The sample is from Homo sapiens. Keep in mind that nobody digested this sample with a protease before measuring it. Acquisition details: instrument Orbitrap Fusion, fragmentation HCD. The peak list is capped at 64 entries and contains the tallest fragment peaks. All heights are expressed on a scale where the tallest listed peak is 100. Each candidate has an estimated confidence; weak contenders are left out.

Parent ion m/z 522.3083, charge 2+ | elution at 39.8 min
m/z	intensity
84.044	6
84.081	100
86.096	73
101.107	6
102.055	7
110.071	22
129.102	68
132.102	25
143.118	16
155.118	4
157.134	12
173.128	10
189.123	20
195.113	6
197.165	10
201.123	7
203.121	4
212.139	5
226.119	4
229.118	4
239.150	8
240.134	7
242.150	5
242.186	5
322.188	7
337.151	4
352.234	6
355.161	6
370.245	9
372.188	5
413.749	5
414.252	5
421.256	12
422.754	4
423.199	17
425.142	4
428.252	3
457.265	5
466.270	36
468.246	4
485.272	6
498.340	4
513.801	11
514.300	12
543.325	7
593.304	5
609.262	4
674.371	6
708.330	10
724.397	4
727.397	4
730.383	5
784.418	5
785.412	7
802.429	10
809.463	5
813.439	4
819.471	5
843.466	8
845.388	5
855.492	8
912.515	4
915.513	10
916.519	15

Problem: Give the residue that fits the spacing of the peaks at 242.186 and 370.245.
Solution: Observed 128.059, residue mass 128.059, matched to glutamine (Q).

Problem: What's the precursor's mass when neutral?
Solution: The m/z less the proton mass (1.00728), all multiplied by 2, is 1042.602 Da.

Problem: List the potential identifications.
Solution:
1. KLQKDLEGL [almost certain]

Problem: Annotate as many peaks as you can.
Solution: [(132.102, "y1+"), (189.123, "y2+"), (674.371, "y6+"), (802.429, "y7+"), (915.513, "y8+"), (242.186, "b2+"), (370.245, "b3+"), (498.340, "b4+"), (855.492, "b7+"), (428.252, "b7++"), (912.515, "b8+"), (784.418, "y7-H2O+"), (352.234, "b3-H2O+"), (101.107, "a1+"), (372.188, "internal QKD"), (485.272, "internal LQKD"), (84.044, "imm E-H2O"), (84.081, "imm K-NH3"), (86.096, "imm L/I"), (102.055, "imm E")]
Probable second peptide in the scan: SIHDGDFRV (2+, m/z 523.26): b2+ 201.123, y3+ 421.256, y5+ 593.304, y6+ 708.330, y7+ 845.388